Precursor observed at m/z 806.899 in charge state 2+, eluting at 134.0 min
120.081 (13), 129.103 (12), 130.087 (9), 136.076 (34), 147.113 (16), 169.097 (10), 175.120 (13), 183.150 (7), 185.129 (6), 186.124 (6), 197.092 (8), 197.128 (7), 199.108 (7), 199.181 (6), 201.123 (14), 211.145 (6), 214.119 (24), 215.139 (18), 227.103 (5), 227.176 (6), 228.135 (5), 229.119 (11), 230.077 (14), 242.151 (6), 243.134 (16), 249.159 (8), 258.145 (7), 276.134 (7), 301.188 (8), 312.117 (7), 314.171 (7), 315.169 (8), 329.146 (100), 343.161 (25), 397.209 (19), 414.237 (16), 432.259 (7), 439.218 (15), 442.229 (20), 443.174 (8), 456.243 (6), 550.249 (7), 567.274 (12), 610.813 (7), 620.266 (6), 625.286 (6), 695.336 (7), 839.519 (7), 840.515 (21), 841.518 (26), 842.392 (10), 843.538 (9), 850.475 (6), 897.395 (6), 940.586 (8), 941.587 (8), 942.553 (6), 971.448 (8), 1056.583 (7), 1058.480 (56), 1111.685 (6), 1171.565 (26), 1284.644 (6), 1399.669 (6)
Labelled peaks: y1 +K (147.113), y3 +YE (439.218), y4 +Q (567.274), y5 +Q (695.336), y7 +EF (971.448), y8 +S (1058.480), y9 +I (1171.565), y10 +L (1284.644), y11 +D (1399.669), b2 +VN (214.119), b3 +D (329.146), b4 +L (442.229), y1-18 (129.103), y1-17 (130.087), y2-18 (258.145), y4-17 (550.249), b2-17 (197.092), b3-17 (312.117), a2 (186.124), a4 (414.237), internal LI-28 (199.181), internal IS (201.123), internal LI (227.176), internal DL (229.119), internal ND (230.077), internal FQ (276.134), internal NDL (343.161), internal NDLI (456.243), Imm-F (120.081), Imm-Y (136.076)
Best hit: VNDLISEFQQYEK [confident, 99%]
Chemical formula: C72H109N17O25
Share of listed intensity explained: 62%
Backbone bonds with an ion: 9 of 12
Source protein: Tubulin beta chain (tbb-6, G5EF01)
Protein positions: 410-422

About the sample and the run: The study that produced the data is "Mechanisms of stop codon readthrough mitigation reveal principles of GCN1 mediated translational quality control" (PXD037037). Species in the dataset: Caenorhabditis elegans and Homo sapiens. Digest: trypsin. Note that the data were acquired on Q Exactive HF with HCD fragmentation.